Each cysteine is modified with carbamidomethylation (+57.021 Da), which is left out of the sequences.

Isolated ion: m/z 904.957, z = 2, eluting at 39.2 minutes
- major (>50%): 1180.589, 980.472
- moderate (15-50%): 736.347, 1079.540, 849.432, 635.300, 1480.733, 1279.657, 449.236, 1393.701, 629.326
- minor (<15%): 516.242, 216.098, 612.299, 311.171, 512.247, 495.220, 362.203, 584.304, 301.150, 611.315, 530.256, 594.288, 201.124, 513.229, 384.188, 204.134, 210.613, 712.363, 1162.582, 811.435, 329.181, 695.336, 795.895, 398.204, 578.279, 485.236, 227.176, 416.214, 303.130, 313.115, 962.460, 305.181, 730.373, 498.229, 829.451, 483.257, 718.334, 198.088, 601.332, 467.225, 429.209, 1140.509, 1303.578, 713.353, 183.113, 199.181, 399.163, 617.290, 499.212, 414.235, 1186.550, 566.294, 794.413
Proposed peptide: LSQSNVTVMITGESGTGK
Probability correct: 99%
Mods: none; Formula: C74H129N21O29S; Bonds covered: 15 of 17; Source protein: DNA-binding transcriptional regulator NtrC (ntrC, Q0K993); Measured neutral mass: 1807.899 Da; Stretches of unproven order: L1-S2, G17-K18
Ion assignments:
y(12) 1180.589
y(10) 980.472
y(8) 736.347
y(11) 1079.540
y(9) 849.432
y(7) 635.300
y(15) 1480.733
y(13) 1279.657
y(5) 449.236
y(14) 1393.701
b(6) 629.326
internal SQ 216.098
b(6)-NH3 612.299
b(3)-H2O 311.171
b(5)-H2O 512.247
y(4) 362.203
internal SNV 301.150
b(6)-H2O 611.315
b(5) 530.256
b(2) 201.124
b(5)-NH3 513.229
y(2) 204.134
b(7)-H2O 712.363
y(12)-H2O 1162.582
b(8)-H2O 811.435
b(3) 329.181
y(16)-H2O^2+ 795.895
b(4)-H2O 398.204
y(6) 578.279
b(4) 416.214
internal SQS 303.130
y(10)-H2O 962.460
y(3) 305.181
b(7) 730.373
y(8)-H2O 718.334
internal SQ-H2O 198.088
a(6) 601.332
internal QSNV 429.209
b(7)-NH3 713.353
b(2)-H2O 183.113
y(7)-H2O 617.290
internal NVTV 414.235

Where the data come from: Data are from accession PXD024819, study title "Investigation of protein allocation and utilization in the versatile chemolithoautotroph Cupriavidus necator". Taxon: Cupriavidus necator H16. Conditions of this sample: strain: H16 (DSM 428); genome: GCA_000009285.2; material: whole cells; setting: chemostat steady state; medium: minimal medium, ammonium limitation (fructose carbon source); dilution rate: 0.20 per hour. The proteins had been digested by trypsin. Which instrument and fragmentation? Q Exactive HF and HCD.